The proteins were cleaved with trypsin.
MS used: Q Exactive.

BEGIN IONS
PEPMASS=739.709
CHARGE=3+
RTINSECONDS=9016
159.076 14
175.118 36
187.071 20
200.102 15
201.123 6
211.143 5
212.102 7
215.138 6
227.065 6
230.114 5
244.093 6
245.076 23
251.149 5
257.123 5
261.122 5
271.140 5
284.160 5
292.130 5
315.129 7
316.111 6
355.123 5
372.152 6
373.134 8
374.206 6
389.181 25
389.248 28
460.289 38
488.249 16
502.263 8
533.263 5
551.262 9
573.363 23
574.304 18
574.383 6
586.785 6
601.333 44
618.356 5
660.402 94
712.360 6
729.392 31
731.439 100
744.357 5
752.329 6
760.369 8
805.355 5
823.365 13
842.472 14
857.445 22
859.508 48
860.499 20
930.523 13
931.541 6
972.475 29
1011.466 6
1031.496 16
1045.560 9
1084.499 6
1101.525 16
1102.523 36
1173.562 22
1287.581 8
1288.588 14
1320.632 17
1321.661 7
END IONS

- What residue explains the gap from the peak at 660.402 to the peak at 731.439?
  Here the gap is 71.037, a match for alanine (A) with its residue mass of 71.037.

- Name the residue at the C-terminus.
  Arginine, R.

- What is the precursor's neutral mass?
  2216.105 Da [(m/z − 1.00728) × 3].

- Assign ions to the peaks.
  y1 175.118
y3 389.248
y4 460.289
y5 573.363
y6 660.402
y7 731.439
y9 930.523
y10 1045.560
b2 211.143
b3 374.206
b4 502.263
b5 601.333
b6 729.392
b7 857.445
b8 972.475
b9 1101.525
b11 1287.581
y8-NH3 842.472
b6-NH3 712.360
b9-NH3 1084.499
internal-AS 159.076
internal-AD 187.071
internal-AQ 200.102
internal-SL 201.123
internal-TI 215.138
internal-DE-H2O 227.065
internal-QD 244.093
internal-DE 245.076
internal-QQ 257.123
internal-PY 261.122
internal-AQA 271.140
internal-YQ 292.130
internal-DAQ 315.129
internal-DEA 316.111
internal-QDE-H2O 355.123
internal-QQD 372.152
internal-QDE 373.134
internal-PYQ 389.181
internal-PYQV 488.249

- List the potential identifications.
  LPYQVQQDEADAQASLATIR 99%

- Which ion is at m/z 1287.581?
  What appears at m/z 1287.581 is b11, namely the first 11 residues (LPYQVQQDEAD), charge 1+.

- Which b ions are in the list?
  b2, b3, b4, b5, b6, b7, b8, b9 and b11.

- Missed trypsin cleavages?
  No, none.